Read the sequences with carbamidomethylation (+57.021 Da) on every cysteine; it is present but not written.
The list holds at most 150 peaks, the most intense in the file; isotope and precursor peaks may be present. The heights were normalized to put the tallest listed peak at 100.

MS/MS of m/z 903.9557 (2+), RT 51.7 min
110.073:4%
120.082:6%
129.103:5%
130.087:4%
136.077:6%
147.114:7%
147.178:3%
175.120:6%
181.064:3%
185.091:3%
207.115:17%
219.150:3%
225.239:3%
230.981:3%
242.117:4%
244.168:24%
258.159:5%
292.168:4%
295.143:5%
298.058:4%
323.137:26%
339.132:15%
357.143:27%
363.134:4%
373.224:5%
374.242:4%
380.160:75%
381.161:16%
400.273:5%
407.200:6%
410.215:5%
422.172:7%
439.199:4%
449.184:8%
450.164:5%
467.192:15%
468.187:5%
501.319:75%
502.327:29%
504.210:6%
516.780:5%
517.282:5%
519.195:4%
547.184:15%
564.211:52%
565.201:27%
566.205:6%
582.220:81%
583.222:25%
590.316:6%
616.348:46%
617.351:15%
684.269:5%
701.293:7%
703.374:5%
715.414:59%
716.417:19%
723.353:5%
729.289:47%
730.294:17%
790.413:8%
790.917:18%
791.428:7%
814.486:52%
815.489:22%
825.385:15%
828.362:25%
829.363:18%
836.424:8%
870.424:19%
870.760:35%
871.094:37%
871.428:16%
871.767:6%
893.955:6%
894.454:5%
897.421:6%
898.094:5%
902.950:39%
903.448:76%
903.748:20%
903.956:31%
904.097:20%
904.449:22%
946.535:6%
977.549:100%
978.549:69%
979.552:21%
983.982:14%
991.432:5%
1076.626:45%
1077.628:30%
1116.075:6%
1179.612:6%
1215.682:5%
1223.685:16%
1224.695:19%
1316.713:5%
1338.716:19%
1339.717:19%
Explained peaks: Imm-F 120.082, y1-H2O 129.103, y1-NH3 130.087, Imm-Y 136.077, y1 147.114, internal-PGS 242.117, y2 244.168, internal-PGSD 357.143, y3 400.273, y4 501.319, y4+i 502.327, internal-PGSDF 504.210, y5 616.348, y5+i 617.351, y6 715.414, y6+i 716.417, y14(2+) 790.413, y7 814.486, y7+i 815.489, y8 977.549, y8+i 978.549, y8+2i 979.552, y9 1076.626, y9+i 1077.628, y10 1223.685, y10+i 1224.695, y11 1338.716, y11+i 1339.717
Best candidate: [+42.0106]-ANPGSDFVYVVDTRPK, 0.90
Mods: acetylation on the N-terminus
Chemical formula: C81H123N21O26
Theoretical neutral mass: 1805.8948 Da
Error: +1.1 ppm
Matched intensity: 42%
Backbone bonds with an ion: 12 of 15
Taxon: Homo sapiens
Precursor neutral mass: 1805.897 Da
Order taken from the database: A1-N2, P3-S5

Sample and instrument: Sample: Homo sapiens. The proteins underwent trypsin digestion. Fragmentation used: HCD.